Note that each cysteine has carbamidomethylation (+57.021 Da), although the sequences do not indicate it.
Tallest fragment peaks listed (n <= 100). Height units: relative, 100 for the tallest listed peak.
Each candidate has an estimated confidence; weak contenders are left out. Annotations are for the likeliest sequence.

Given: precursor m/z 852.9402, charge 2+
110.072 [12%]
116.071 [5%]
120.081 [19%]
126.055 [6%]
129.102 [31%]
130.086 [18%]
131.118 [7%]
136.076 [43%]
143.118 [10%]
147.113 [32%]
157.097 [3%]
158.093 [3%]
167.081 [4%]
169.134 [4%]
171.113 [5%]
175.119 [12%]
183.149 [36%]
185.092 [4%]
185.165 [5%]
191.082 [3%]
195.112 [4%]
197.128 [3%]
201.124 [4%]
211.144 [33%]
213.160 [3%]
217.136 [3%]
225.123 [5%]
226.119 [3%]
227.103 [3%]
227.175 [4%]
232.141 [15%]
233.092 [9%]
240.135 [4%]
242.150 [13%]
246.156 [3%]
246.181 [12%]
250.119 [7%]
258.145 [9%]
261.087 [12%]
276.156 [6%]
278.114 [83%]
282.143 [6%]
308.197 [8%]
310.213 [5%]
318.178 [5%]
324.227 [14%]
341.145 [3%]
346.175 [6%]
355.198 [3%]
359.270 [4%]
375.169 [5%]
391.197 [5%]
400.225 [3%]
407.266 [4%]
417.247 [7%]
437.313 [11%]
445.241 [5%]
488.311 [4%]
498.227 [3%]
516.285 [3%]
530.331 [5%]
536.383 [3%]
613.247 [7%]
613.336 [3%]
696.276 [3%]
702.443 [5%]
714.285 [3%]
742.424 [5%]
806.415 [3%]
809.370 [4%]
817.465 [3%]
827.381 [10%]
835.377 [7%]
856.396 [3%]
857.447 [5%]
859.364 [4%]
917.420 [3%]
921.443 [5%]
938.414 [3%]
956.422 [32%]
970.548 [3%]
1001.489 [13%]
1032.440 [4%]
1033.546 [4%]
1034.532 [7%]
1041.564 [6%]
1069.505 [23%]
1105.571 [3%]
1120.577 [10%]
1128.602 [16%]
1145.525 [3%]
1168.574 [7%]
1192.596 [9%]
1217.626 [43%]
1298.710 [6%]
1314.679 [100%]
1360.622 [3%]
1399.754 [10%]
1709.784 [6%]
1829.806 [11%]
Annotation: 147.113 (y1 +K), 246.181 (y2 +V), 359.270 (y3 +I), 488.311 (y4 +E), 702.443 (y6 +TI), 817.465 (y7 +D), 1033.546 (y9 +SE), 1120.577 (y10 +S), 1217.626 (y11 +P), 1314.679 (y12 +P), 278.114 (b2 +YN), 391.197 (b3 +L), 129.102 (y1-H2O), 130.086 (y1-NH3), 400.225 (y7-H2O++), 261.087 (b2-NH3), 250.119 (a2), 282.143 (int PPS), 308.197 (int LPP), 613.247 (int PPSSED), 136.076 (Imm-Y)
Match: YNLPPSSEDTIEIVK
Estimated confidence: 99%
Modifications: none; Calculated mass: 1703.8618 Da; Precursor error: +2.4 ppm; Intensity explained: 43%; Neutral mass: 1703.866 Da; Order not shown by the fragments: Y1-N2, S7-E8, T10-I11

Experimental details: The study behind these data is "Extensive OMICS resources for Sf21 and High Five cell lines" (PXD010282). The study covers Spodoptera frugiperda and Trichoplusia ni. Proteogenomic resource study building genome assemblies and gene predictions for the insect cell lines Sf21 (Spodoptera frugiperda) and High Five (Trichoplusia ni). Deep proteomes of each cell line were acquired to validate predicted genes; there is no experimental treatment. The sample: strain: Sf21; material: cells; extract: tryptic peptides, high pH reversed-phase prefractionated; method: MaxQuant Andromeda peak list, HCD FTMS. Peptides were generated by digestion with trypsin. Fragment m/z values are singly charged equivalents where a charge could be assigned, and as recorded otherwise.